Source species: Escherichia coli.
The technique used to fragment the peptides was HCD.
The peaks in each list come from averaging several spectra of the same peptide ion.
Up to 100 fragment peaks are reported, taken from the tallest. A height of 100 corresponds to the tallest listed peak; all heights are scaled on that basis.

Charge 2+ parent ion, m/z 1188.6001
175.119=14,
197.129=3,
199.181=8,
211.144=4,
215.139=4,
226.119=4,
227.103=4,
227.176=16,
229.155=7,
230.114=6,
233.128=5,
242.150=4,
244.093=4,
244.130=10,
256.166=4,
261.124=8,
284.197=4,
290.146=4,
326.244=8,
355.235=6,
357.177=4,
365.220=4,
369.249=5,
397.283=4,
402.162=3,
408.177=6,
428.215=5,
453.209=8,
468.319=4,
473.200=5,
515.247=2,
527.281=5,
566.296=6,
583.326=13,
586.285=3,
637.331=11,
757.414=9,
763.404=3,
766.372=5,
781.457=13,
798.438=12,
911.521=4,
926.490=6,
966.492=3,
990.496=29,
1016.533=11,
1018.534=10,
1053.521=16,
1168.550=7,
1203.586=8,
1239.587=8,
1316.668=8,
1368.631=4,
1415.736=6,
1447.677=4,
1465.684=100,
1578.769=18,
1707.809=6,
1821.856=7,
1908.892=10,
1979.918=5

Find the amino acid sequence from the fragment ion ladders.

The neutral mass is 2375.186 Da for the 2+ precursor at m/z 1188.6001.

Take water plus a proton (19.018) as the start and read the y series from the C-terminus:
y1 175.119: +156.101 = R
y2 290.146: +115.027 = D
y3 453.209: +163.063 = Y
y4 566.296: +113.087 = L/I
y5 637.331: +71.035 = A
y6 766.372: +129.041 = E
y8 966.492: +200.120 = a gap that may be L/I + S, or T + V (this step gives no order)
y9 1053.521: +87.029 = S
y10 1168.550: +115.029 = D
y11 1239.587: +71.037 = A
y12 1368.631: +129.044 = E
y13 1465.684: +97.053 = P
y14 1578.769: +113.085 = L/I
y15 1707.809: +129.040 = E
y16 1821.856: +114.047 = N
y17 1908.892: +87.036 = S
y18 1979.918: +71.026 = A
What remains between the final y ion and the whole peptide (MH+)? 396.27 = an unassigned stretch

The b-ion series, read from the N-terminus, with a start of 1.007 (one proton):
b2 227.176: +226.169 = tentatively L/I + L/I
b3 326.244: +99.068 = V
b4 397.283: +71.039 = A
b5 468.319: +71.036 = A
b? 798.438: +330.119 = an unassigned stretch
b? 911.521: +113.083 = L/I

Combined: <226.169>VAASNELPEADS<200.120>EALYDR. These steps give only the mass of each gap. Leu and Ile weigh the same, so both are written L.

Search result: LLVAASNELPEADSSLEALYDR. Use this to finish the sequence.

226.169: LL, 226.168 by calculation
200.120: SL, 200.116 by calculation
Its calculated mass is 2375.186 Da, and the precursor gives 2375.186.

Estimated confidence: 0.99
Ion assignments: {"175.119": "y1", "199.181": "a2", "211.144": "int. LP", "227.103": "int. PE", "227.176": "b2", "230.114": "int. AAS", "242.150": "int. VAA", "244.093": "int. NE", "284.197": "int. LVA", "290.146": "y2", "326.244": "b3", "355.235": "int. LVAA", "357.177": "int. NEL", "397.283": "b4", "402.162": "int. ASNE", "453.209": "y3", "468.319": "b5", "566.296": "y4", "637.331": "y5", "766.372": "y6", "798.438": "b8", "911.521": "b9", "966.492": "y8", "1053.521": "y9", "1168.550": "y10", "1239.587": "y11", "1368.631": "y12", "1447.677": "y13-H2O", "1465.684": "y13", "1578.769": "y14", "1707.809": "y15", "1821.856": "y16", "1908.892": "y17", "1979.918": "y18"}